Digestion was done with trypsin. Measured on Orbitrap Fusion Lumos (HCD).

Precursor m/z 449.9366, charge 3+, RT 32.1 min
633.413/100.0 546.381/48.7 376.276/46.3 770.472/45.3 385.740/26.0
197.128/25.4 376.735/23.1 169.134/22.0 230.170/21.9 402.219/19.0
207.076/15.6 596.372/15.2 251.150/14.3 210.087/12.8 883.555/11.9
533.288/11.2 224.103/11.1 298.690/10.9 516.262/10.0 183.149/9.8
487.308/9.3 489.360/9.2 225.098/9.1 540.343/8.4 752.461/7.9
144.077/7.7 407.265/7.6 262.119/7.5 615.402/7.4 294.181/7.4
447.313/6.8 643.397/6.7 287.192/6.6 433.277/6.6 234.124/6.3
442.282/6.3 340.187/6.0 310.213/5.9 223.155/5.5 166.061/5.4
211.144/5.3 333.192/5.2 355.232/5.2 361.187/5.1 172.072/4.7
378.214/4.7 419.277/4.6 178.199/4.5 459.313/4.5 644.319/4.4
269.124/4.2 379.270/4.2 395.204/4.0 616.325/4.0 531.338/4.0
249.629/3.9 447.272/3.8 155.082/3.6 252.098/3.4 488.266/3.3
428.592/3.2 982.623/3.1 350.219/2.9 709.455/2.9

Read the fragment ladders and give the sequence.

Neutral precursor mass: 1346.788 Da, from m/z 449.9366 at charge 3+.

y series, reading in from the C-terminus, initial value water plus a proton (19.018):
y1 376.276: +357.258 = K(+229.16)
y2 489.360: +113.084 = L/I
y3 546.381: +57.021 = G
y4 633.413: +87.032 = S
y5 770.472: +137.059 = H
y6 883.555: +113.083 = L/I
y7 982.623: +99.068 = V
Between the last y ion and the whole peptide (MH+): 365.17 = an unread stretch

b ladder, read from the N-terminal end, beginning with a proton (1.007):
b2 172.072: +171.065 = a mass that would fit G + N
b3 269.124: +97.052 = P

b 269.124 plus y 982.623 differs from the neutral mass plus two protons by 97.06 = P

What the steps support is <171.065>PPVLHSGLK[+229.1629]; they leave the rest open. Leu and Ile weigh the same, so both are written L.

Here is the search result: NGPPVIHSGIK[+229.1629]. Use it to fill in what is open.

- NG: calculated 171.064, observed 171.065
Peptide mass: 1346.787 Da (calculated).

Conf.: 99%
Labelled peaks: 633.413 = y4 | 546.381 = y3 | 376.276 = y1 | 770.472 = y5 | 385.740 = y5++ | 197.128 = internal PV | 376.735 = y5-H2O++ | 169.134 = internal PV-CO | 230.170 = cleaved tag | 251.150 = internal IH | 883.555 = y6 | 489.360 = y2 | 225.098 = internal HS | 540.343 = y8++ | 752.461 = y5-H2O | 144.077 = a2 | 407.265 = internal PPVI | 615.402 = y4-H2O | 294.181 = internal PPV | 433.277 = y6-H2O++ | 442.282 = y6++ | 310.213 = internal PVI | 223.155 = internal IH-CO | 172.072 = b2 | 269.124 = b3 | 395.204 = internal IHSG | 531.338 = y8-H2O++ | 447.272 = internal PVIH | 155.082 = internal GP | 252.098 = b3-NH3 | 982.623 = y7 | 350.219 = internal VIH